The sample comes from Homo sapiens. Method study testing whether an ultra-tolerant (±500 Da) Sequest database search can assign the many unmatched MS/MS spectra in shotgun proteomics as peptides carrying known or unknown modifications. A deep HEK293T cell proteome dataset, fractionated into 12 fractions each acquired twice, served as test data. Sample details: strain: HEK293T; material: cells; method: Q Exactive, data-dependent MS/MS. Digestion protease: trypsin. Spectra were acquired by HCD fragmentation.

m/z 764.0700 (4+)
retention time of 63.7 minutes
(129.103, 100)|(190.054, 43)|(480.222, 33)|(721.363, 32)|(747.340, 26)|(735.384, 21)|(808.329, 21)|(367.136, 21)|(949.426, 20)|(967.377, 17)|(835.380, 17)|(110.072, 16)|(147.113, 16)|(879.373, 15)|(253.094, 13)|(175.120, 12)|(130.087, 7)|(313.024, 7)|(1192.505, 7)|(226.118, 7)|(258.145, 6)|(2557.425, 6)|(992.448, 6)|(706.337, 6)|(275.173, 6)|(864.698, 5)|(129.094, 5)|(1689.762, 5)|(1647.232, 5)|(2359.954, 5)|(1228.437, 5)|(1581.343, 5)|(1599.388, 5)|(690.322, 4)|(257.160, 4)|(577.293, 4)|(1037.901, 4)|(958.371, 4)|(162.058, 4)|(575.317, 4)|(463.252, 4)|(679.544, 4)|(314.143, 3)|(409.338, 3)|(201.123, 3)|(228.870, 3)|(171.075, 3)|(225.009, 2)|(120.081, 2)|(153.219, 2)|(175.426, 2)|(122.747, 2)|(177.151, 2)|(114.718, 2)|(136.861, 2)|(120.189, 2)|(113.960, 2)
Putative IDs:
- (ac)-M(ox)NNKFDALKDDDSGDHDQNEENSTQK [0.90]
Formula: C121H185N37O54S | Theoretical neutral mass: 3052.2588 Da | Precursor error: -2.6 ppm | Protein: Eukaryotic translation initiation factor 4E type 2 (EIF4E2, O60573) | Residues: 1-26 | Observed mass: 3052.251 Da | Stretches of unproven order: N2-D6, D10-H16, D17-Q18, S23-T24
Labelled peaks: y1-H2O at 129.103 | b1 at 190.054 | b6 at 808.329 | y8 at 949.426 | y17 2+ at 967.377 | y7 at 835.380 | Imm-H at 110.072 | y1 at 147.113 | b7 at 879.373 | y1-NH3 at 130.087 | y10 at 1192.505 | y2-NH3 at 258.145 | b8 at 992.448 | y6 at 706.337 | y2 at 275.173 | y2-H2O at 257.160 | y5 at 577.293 | y17-H2O 2+ at 958.371 | a1 at 162.058 | y4 at 463.252 | Imm-F at 120.081